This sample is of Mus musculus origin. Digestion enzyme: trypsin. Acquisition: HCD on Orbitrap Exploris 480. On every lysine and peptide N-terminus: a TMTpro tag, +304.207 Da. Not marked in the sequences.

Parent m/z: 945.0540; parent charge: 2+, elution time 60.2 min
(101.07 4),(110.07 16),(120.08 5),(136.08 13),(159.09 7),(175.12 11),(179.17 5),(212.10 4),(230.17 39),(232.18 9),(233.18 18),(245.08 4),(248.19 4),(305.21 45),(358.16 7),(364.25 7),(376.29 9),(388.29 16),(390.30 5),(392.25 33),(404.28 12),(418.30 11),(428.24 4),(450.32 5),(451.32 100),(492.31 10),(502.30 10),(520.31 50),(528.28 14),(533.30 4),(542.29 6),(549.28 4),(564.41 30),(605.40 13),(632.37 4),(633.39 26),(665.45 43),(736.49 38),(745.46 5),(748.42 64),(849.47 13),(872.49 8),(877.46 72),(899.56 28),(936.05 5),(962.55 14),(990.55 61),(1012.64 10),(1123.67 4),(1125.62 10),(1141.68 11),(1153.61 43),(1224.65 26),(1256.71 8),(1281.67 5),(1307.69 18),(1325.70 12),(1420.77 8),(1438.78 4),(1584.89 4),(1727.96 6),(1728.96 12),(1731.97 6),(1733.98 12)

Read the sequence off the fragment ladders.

Neutral mass 1888.093 Da (precursor m/z 945.0540, 2+).

y ions read from the C-terminal end; the starting point is water plus a proton (19.018):
y1 451.32: +432.30 = K(+304.21)
y2 564.41: +113.09 = L/I
y3 665.45: +101.04 = T
y4 736.49: +71.04 = A
y5 899.56: +163.07 = Y
y6 1012.64: +113.08 = L/I
y7 1141.68: +129.04 = E
y8 1256.71: +115.03 = D
Between the last y ion and the whole peptide (MH+): 632.39 = a gap (residues unknown)

From a start of one proton (1.007), the b ions read from the N-terminal end:
b1 392.25: +391.24 = S with the terminal +304.21
b2 520.31: +128.06 = Q
b3 633.39: +113.08 = L/I
b4 748.42: +115.03 = D
b5 877.46: +129.04 = E
b6 990.55: +113.09 = L/I
b7 1153.61: +163.06 = Y
b8 1224.65: +71.04 = A
b9 1325.70: +101.05 = T
b10 1438.78: +113.08 = L/I
Step from the final b ion to the whole peptide (MH+ - H2O): 432.31 = K(+304.21)

SQIDELYATIK, calculated mass 1888.080 Da, is the peptide that was matched. The mass differences alone cannot distinguish L from I.

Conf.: confident, 99%
Peak identities:
| m/z | ion |
|---|---|
| 101.07 | imm. Q |
| 136.08 | imm. Y |
| 245.08 | internal DE |
| 305.21 | whole tag |
| 358.16 | internal IDE |
| 364.25 | a1 |
| 392.25 | b1 |
| 451.32 | y1 |
| 492.31 | a2 |
| 502.30 | b2-H2O |
| 520.31 | b2 |
| 564.41 | y2 |
| 605.40 | a3 |
| 633.39 | b3 |
| 665.45 | y3 |
| 736.49 | y4 |
| 748.42 | b4 |
| 849.47 | a5 |
| 877.46 | b5 |
| 899.56 | y5 |
| 936.05 | precursor-H2O²⁺ |
| 962.55 | a6 |
| 990.55 | b6 |
| 1012.64 | y6 |
| 1123.67 | y7-H2O |
| 1125.62 | a7 |
| 1141.68 | y7 |
| 1153.61 | b7 |
| 1224.65 | b8 |
| 1256.71 | y8 |
| 1307.69 | b9-H2O |
| 1325.70 | b9 |
| 1420.77 | b10-H2O |
| 1438.78 | b10 |